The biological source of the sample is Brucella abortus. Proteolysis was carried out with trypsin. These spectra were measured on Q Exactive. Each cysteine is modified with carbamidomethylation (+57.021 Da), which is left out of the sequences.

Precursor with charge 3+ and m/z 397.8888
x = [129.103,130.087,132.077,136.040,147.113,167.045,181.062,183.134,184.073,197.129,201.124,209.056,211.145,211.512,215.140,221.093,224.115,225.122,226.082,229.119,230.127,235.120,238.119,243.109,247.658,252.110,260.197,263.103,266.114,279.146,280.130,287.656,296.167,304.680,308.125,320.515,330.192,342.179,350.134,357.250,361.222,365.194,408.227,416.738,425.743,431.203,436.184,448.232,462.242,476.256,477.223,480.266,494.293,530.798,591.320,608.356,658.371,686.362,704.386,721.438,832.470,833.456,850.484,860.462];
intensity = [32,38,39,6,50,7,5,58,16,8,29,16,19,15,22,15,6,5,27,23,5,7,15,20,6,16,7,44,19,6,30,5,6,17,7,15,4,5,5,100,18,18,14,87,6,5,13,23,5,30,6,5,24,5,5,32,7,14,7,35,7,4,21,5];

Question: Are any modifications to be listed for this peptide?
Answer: No, none.

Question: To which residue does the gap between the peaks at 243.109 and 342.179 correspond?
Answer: Taking the difference yields 99.070, in agreement with valine (V), residue mass 99.068.

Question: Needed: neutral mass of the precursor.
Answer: With 1.00728 as the proton mass, (m/z − 1.00728) × 3 = 1190.645 Da.

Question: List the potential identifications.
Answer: NQVELNHPIK (confidence 99%)

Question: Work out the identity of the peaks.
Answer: 147.113 y1, 260.197 y2, 357.250 y3, 247.658 y4++, 608.356 y5, 304.680 y5++, 721.438 y6, 361.222 y6++, 850.484 y7, 425.743 y7++, 243.109 b2, 342.179 b3, 129.103 y1-H2O, 130.087 y1-NH3, 591.320 y5-NH3, 296.167 y5-NH3++, 832.470 y7-H2O, 833.456 y7-NH3, 416.738 y7-H2O++, 530.798 y9-NH3++, 226.082 b2-NH3, 201.124 int VE-CO, 211.145 int PI, 224.115 int NH-CO, 229.119 int VE, 235.120 int HP, 252.110 int NH, 365.194 int LNH

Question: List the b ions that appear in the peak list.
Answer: b2 and b3.

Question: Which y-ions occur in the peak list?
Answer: y1, y2, y3, y4, y5, y6 and y7.